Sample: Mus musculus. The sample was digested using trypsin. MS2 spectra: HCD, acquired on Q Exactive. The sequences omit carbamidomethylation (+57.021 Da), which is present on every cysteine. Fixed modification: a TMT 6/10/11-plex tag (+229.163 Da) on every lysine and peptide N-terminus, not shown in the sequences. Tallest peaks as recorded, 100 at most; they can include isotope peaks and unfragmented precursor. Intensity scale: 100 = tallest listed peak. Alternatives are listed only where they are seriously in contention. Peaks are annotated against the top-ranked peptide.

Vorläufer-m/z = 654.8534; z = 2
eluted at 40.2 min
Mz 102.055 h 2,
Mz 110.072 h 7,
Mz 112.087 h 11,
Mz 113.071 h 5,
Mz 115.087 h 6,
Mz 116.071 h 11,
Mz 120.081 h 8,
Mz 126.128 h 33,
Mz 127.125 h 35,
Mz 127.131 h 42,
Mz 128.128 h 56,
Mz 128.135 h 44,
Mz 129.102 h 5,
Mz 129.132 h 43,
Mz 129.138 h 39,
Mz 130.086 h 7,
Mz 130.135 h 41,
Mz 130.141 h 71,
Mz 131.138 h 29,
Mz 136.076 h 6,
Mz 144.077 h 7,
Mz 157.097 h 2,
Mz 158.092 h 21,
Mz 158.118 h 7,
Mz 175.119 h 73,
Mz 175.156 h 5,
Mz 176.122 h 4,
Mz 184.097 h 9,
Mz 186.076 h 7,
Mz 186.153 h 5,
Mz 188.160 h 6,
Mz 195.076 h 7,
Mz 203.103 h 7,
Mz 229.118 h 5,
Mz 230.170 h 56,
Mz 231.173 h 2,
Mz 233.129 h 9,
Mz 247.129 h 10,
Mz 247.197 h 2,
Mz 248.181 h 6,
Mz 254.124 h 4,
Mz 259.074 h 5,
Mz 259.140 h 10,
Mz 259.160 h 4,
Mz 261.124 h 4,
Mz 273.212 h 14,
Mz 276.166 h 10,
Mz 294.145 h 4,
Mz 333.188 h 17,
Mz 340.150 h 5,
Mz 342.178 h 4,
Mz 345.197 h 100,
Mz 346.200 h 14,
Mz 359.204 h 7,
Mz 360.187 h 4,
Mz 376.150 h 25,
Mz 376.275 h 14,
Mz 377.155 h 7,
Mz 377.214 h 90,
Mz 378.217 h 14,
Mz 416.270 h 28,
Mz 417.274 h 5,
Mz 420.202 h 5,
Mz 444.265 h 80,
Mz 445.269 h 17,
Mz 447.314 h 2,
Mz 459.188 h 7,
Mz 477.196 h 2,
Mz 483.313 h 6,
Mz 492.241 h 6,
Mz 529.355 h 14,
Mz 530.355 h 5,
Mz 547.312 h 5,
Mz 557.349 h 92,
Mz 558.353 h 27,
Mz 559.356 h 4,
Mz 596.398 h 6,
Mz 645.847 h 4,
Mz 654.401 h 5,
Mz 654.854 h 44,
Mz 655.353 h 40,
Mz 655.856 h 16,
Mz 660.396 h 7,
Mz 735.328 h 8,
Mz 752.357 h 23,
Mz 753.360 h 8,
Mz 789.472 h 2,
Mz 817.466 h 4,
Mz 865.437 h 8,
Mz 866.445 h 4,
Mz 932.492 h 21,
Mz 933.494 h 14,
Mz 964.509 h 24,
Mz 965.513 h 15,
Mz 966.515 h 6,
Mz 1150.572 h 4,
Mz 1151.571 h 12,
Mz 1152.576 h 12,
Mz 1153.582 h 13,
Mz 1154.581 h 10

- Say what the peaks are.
  175.119 is y1+ +R, 276.166 is y2+ +T, 377.214 is y3+ +T, 492.241 is y4+ +D, 752.357 is y6+ +PY, 865.437 is y7+ +L, 964.509 is y8+ +V, 345.197 is b1+ +D, 444.265 is b2+ +V, 557.349 is b3+ +L, 817.466 is b5+ +PY, 932.492 is b6+ +D, 158.092 is y1-NH3+, 259.140 is y2-NH3+, 359.204 is y3-H2O+, 360.187 is y3-NH3+, 735.328 is y6-NH3+, 416.270 is a2+, 529.355 is a3+, 789.472 is a5+, 645.847 is p-H2O++, 654.854 is p++, 203.103 is internal TT, 233.129 is internal PY-CO, 261.124 is internal PY, 376.150 is internal PYD, 477.196 is internal PYDT, 112.087 is imm. R-NH3, 136.076 is imm. Y, 230.170 is intact tag, 126.128 is reporter ion, 127.125 is reporter ion, 127.131 is reporter ion, 128.128 is reporter ion, 128.135 is reporter ion, 129.132 is reporter ion, 129.138 is reporter ion, 130.135 is reporter ion, 130.141 is reporter ion, 131.138 is reporter ion, 176.122 is y1+ 13C, 231.173 is intact tag 13C, 346.200 is b1+ 13C, 377.155 is internal PYD 13C, 378.217 is y3+ 13C, 417.274 is a2+ 13C, 445.269 is b2+ 13C, 530.355 is a3+ 13C, 558.353 is b3+ 13C, 559.356 is b3+ 13C2, 655.353 is p++ 13C, 655.856 is p++ 13C2, 753.360 is y6+ 13C, 866.445 is y7+ 13C, 933.494 is b6+ 13C, 965.513 is y8+ 13C, 966.515 is y8+ 13C2

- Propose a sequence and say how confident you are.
  DVLPYDTTR (prob. 0.99)